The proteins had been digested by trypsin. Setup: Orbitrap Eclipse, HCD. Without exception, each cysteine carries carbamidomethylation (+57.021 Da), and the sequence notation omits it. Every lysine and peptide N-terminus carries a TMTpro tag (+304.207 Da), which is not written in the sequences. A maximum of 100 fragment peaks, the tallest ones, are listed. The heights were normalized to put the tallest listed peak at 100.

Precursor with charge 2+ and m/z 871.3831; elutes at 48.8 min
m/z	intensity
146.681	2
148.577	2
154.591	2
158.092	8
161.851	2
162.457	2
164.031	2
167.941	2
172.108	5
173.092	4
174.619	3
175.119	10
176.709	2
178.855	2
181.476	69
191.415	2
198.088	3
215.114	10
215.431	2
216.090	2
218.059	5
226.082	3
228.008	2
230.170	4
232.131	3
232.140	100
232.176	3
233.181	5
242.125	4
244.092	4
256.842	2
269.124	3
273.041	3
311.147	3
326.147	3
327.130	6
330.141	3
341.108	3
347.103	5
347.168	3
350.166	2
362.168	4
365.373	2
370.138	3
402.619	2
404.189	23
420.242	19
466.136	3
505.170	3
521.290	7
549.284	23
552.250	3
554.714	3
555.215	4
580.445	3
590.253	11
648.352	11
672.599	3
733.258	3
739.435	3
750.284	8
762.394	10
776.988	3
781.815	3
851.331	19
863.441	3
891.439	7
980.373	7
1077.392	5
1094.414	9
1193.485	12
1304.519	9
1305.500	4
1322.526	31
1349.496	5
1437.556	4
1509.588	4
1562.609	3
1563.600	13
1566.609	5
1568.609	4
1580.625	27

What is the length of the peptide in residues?
The peptide is 13 residues long.

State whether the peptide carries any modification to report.
No, there is none to report.

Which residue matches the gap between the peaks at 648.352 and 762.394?
The step is 114.042; asparagine (N) has residue mass 114.043 and matches it.

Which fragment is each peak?
232.14 [y2+], 1322.53 [y12+], 404.19 [y4+], 549.28 [b2+], 420.24 [b1+], 851.33 [y8+], 1193.49 [y11+], 590.25 [y6+], 648.35 [b3+], 762.39 [b4+], 175.12 [y1+], 215.11 [y2-NH3+], 1094.41 [y10+], 1304.52 [y12-H2O+], 158.09 [y1-NH3+], 750.28 [y7+], 980.37 [y9+], 891.44 [b5+], 521.29 [a2+], 1077.39 [y10-NH3+], 218.06 [int CG], 347.10 [int CGE], 244.09 [int NE], 1305.50 [y12-NH3+], 505.17 [int NETC], 733.26 [y7-NH3+], 347.17 [y3+], 863.44 [a5+], 330.14 [y3-NH3+], 226.08 [int NE-H2O]

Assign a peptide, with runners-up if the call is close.
DEVNETCGEGDGR (99%)

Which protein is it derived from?
Arf-GAP with GTPase, ANK repeat and PH domain-containing protein 1 (AGAP1, Q9UPQ3, Homo sapiens), residues 758 to 770 (not unique: other genes encoding it, 1).

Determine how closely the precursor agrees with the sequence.
By calculation the m/z is 871.3845, which means an error of -1.7 ppm.

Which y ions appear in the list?
y1, y2, y3, y4, y6, y7, y8, y9, y10, y11 and y12.

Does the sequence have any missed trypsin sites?
None were missed.